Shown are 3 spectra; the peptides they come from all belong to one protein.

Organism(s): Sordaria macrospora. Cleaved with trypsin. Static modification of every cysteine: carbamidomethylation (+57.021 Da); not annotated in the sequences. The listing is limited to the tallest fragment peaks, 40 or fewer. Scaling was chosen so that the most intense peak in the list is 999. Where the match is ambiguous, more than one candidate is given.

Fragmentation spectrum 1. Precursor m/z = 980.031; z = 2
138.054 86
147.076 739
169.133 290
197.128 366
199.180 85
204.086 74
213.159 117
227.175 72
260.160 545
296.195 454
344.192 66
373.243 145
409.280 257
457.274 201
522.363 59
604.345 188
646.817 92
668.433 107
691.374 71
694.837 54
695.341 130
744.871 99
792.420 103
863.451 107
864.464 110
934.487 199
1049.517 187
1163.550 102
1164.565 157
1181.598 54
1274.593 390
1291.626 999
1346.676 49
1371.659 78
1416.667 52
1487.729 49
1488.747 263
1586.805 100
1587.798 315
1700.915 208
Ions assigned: y1 147.076, y2 260.160, y3 373.243, y6 668.433, b3 344.192, b4 457.274, b5 604.345, b6 691.374, b7 792.420, b8 863.451, b9 934.487, b10 1049.517, b11 1163.550, b12 1291.626, b13++ 694.837, b14 1487.729, b15 1586.805, b12-NH3 1274.593, b13-NH3 1371.659, PV-CO internal 169.133, PV internal 197.128, LI-CO internal 199.180, VL internal 213.159, LI internal 227.175, PVV internal 296.195, PVVL internal 409.280, PVVLI internal 522.363
Proposed peptide: KSQIFSTAADNQPVVLIQ
Est. probability: 99%

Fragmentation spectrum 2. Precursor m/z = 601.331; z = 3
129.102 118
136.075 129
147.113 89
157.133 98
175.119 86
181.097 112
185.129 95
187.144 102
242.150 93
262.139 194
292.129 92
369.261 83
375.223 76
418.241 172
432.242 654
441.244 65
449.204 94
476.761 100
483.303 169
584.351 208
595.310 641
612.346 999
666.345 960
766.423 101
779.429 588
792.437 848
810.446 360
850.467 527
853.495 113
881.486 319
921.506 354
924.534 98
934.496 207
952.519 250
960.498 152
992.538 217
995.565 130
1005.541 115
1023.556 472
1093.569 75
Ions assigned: y1 147.113, y2 262.139, y3 375.223, y4 432.242, y5 595.310, y6 666.345, y7 779.429, y8 850.467, y9 921.506, y10 992.538, b3 369.261, b4 483.303, b5 612.346, b7 810.446, b8 881.486, b8++ 441.244, b9 952.519, b9++ 476.761, b10 1023.556, y1-H2O 129.102, b7-H2O 792.437, b10-H2O 1005.541, a5 584.351, a10 995.565, AI-CO internal 157.133, AI internal 185.129, AYG internal 292.129, YGLD internal 449.204, Y immonium 136.075
Proposed peptide: RIVNEPTAAAIAYGLDK
Est. probability: 99%

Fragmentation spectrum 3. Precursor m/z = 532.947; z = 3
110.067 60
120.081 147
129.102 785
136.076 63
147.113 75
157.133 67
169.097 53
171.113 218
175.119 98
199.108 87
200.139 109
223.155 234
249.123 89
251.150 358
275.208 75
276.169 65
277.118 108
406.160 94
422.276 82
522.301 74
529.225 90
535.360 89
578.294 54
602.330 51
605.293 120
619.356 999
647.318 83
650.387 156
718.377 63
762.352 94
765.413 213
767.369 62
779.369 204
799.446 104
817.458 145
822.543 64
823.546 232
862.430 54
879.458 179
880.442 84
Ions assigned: y1 147.113, y2 275.208, y3 422.276, y4 535.360, y5 650.387, y6 765.413, y7 879.458, b2 200.139, b5 605.293, b6 718.377, y1-H2O 129.102, y7-NH3 862.430, FEE internal 406.160, F immonium 120.081
Proposed peptide: AKFEELNN(deam)DLFKK
Est. probability: 98%

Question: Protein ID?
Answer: Endoplasmic reticulum chaperone BiP (SMACR_06157, A0A8S8ZYZ2).

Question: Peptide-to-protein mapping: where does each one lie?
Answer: RIVNEPTAAAIAYGLDK (207-223), AKFEELNNDLFKK (335-347), KSQIFSTAADNQPVVLIQ (457-474).

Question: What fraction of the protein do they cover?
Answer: The sequence coverage is 48 of 665 residues, equal to 7%.